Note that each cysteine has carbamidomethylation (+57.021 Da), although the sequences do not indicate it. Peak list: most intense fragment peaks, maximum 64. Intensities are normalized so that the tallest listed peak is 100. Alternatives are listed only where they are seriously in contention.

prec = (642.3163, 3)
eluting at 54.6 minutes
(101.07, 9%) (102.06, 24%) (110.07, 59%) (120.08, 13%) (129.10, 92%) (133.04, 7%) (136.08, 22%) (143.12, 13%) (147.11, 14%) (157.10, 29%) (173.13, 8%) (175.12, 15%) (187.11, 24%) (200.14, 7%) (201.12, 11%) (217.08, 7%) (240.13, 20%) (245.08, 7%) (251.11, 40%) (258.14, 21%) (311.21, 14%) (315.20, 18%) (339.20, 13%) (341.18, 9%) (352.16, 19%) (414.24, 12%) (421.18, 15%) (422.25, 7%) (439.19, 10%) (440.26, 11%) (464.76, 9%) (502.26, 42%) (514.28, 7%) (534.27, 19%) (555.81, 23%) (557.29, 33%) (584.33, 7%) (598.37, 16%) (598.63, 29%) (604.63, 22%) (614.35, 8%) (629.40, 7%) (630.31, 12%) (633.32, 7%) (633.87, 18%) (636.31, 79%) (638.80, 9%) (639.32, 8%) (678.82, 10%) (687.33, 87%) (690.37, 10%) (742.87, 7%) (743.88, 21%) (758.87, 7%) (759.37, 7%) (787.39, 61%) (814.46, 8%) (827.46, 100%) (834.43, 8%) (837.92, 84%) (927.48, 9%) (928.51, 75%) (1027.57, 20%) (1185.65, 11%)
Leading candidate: [Acetyl]-AHTSLPSADAGMDAVQRR (prob. 90%)
Mass error: +2.6 ppm
Bonds covered: 9 of 17
Precursor neutral mass: 1923.927 Da
Order not fixed by the main ion series: S7-D9, A10-D13, A14-R17
Peak assignments:
imm Q	101.07
imm H	110.07
internal-SL-CO	173.13
y1	175.12
internal-SL	201.12
b2	251.11
y5^2+	315.20
b3	352.16
b4-H2O	421.18
b4	439.19
y9^2+	502.26
b5-H2O	534.27
y17^3+	604.63
precursor-H2O^3+	636.31
y12^2+	638.80
y13-NH3^2+	678.82
y13^2+	687.33
y14^2+	743.88
y15^2+	787.39
y16^2+	837.92

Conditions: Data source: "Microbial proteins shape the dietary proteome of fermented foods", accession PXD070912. Experimental condition: material: tempeh; extract: SDS lysate, S-Trap tryptic peptides. The enzyme used for digestion was trypsin. Run on Orbitrap Exploris 480, fragmented with HCD.